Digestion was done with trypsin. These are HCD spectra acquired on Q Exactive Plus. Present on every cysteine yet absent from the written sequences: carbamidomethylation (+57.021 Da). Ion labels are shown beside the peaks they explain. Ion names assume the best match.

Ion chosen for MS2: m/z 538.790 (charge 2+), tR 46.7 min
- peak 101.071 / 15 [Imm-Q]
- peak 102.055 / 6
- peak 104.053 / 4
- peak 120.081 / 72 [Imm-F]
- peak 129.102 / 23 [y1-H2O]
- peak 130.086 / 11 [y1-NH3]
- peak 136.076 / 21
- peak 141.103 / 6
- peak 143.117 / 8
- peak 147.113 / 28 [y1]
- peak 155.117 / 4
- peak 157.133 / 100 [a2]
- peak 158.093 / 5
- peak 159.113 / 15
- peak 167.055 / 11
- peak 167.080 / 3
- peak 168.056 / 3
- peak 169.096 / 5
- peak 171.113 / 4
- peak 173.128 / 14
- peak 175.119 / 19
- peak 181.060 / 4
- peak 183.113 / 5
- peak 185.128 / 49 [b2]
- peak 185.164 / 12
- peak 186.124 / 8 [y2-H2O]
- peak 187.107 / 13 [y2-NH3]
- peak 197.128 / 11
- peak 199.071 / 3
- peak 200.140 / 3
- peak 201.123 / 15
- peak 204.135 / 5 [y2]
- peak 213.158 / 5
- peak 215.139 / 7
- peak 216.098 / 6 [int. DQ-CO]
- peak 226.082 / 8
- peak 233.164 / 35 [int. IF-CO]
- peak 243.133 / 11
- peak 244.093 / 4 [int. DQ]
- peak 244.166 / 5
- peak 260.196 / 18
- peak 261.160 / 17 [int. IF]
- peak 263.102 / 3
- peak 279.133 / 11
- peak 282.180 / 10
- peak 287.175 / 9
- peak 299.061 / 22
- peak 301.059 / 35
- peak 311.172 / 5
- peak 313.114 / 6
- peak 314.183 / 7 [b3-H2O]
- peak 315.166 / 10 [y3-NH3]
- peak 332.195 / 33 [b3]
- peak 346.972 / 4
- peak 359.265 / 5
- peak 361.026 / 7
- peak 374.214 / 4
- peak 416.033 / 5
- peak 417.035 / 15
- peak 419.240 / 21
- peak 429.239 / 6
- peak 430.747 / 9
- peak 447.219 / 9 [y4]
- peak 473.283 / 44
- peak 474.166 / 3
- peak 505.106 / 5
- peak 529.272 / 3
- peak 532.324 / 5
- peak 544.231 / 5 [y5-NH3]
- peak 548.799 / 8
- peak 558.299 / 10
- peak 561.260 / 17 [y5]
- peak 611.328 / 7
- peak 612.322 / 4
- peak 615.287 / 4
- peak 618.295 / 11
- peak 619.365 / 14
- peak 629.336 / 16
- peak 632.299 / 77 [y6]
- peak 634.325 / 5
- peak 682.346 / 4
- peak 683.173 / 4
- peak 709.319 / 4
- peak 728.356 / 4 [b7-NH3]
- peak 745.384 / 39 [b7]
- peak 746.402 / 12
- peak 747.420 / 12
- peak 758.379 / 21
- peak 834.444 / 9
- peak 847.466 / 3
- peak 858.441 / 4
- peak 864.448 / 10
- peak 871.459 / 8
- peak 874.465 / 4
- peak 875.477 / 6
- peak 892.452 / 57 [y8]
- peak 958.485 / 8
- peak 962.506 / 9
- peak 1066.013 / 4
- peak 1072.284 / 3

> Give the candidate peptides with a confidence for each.
AIFLANDQGK - 0.99

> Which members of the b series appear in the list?
b2, b3 and b7.

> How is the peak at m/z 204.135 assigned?
Assignment for m/z 204.135: y2, i.e. the last 2 residues (GK), charge 1+.

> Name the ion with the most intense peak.
m/z 157.133 = a2; the first 2 residues (AI), charge 1+, minus CO.

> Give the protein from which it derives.
Lipoxygenase domain-containing protein (AXG93_312s1140, A0A176W6R5), residues 450 to 459.